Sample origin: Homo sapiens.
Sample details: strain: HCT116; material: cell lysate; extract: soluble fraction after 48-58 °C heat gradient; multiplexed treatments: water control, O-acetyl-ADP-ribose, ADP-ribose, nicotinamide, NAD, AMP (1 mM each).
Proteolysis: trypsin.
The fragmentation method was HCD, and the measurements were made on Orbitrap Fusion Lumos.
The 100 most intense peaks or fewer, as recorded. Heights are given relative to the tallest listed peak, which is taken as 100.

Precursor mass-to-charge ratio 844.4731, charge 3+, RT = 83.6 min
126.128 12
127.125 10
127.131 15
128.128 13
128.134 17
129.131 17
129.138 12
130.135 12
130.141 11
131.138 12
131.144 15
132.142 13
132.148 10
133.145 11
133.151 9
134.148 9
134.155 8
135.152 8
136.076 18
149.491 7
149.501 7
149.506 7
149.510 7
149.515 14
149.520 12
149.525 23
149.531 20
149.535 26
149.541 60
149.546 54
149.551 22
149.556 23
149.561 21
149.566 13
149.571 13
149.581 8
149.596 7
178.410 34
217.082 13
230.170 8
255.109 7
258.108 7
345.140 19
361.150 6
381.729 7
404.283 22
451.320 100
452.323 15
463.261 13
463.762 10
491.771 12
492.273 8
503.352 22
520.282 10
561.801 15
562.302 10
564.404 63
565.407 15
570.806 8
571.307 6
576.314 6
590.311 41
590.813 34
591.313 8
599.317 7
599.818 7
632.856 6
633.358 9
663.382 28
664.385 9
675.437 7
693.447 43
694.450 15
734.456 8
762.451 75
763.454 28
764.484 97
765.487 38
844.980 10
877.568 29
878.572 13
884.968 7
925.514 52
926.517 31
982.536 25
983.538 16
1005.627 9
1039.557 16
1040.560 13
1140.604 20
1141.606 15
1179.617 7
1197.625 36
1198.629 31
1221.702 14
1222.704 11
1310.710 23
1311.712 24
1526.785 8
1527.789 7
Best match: (+304.21)-VVC(+57.02)VYGGTGISEQIAELK(+304.21)
Estimated confidence: confident, 99%
Alternatives: none
Backbone bonds with an ion: 16 of 17; From protein: Probable ATP-dependent RNA helicase DDX46 (DDX46, Q7L014); Protein positions: 476-493; Neutral mass: 2530.397 Da
Ion assignments: 126.128 (reporter), 127.125 (reporter), 127.131 (reporter), 128.128 (reporter), 128.134 (reporter), 129.131 (reporter), 129.138 (reporter), 130.135 (reporter), 130.141 (reporter), 131.138 (reporter), 131.144 (reporter), 132.142 (reporter), 132.148 (reporter), 133.145 (reporter), 133.151 (reporter), 134.148 (reporter), 134.155 (reporter), 135.152 (reporter), 136.076 (immonium Y), 217.082 (internal-SE), 258.108 (internal-EQ), 345.140 (internal-SEQ), 404.283 (b1), 451.320 (y1), 452.323 (y1 13C), 503.352 (b2), 564.404 (y2), 565.407 (y2 13C), 663.382 (b3), 664.385 (b3 13C), 675.437 (y3-H2O), 693.447 (y3), 694.450 (y3 13C), 734.456 (a4), 762.451 (b4), 763.454 (b4 13C), 764.484 (y4), 765.487 (y4 13C), 877.568 (y5), 878.572 (y5 13C), 925.514 (b5), 926.517 (b5 13C), 982.536 (b6), 983.538 (b6 13C), 1005.627 (y6), 1039.557 (b7), 1040.560 (b7 13C), 1140.604 (b8), 1141.606 (b8 13C), 1179.617 (b9-H2O), 1197.625 (b9), 1198.629 (b9 13C), 1221.702 (y8), 1222.704 (y8 13C), 1310.710 (b10), 1311.712 (b10 13C), 1526.785 (b12), 1527.789 (b12 13C)